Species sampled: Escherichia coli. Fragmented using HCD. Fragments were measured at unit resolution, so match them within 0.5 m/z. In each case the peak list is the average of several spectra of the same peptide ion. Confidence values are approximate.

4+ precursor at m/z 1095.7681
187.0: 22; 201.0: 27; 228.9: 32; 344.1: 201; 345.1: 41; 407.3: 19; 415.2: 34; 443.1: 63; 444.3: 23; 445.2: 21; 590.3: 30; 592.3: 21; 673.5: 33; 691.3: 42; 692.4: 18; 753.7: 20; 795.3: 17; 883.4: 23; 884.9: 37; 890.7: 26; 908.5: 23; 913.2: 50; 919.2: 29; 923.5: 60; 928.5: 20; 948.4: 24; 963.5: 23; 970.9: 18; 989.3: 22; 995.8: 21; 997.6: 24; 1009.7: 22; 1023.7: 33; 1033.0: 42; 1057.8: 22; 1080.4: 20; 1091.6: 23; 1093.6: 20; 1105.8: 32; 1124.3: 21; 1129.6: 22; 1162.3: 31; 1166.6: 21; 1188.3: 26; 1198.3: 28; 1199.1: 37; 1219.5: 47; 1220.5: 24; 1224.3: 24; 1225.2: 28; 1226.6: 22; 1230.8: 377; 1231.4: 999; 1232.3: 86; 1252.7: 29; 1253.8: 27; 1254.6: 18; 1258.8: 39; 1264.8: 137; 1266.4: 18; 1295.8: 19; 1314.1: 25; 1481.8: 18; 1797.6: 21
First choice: DLDVFTPPTFDDEEVAEHTNLETHFIDSSGLISWDLFK (90%)
Elemental formula: C199H287N45O67 | Explained intensity: 25% | Protein: Ribosomal protein S12 methylthiotransferase accessory factor YcaO (ycaO, P75838) | Residues: 299-336 | Organism: Escherichia coli | Order not shown by the fragments: D1-D3, T6-E17, T19-D27, S28-L31, S33-D35, L36-K38
Identified fragments: y3 = 407.3; y6 = 795.3; y7 = 908.5; y11 = 1252.7; y20++ = 1162.3; y21++ = 1230.8; b3 = 344.1; b4 = 443.1; b5 = 590.3; a2 = 201.0; b4 iso1 = 444.3; y11 iso1 = 1253.8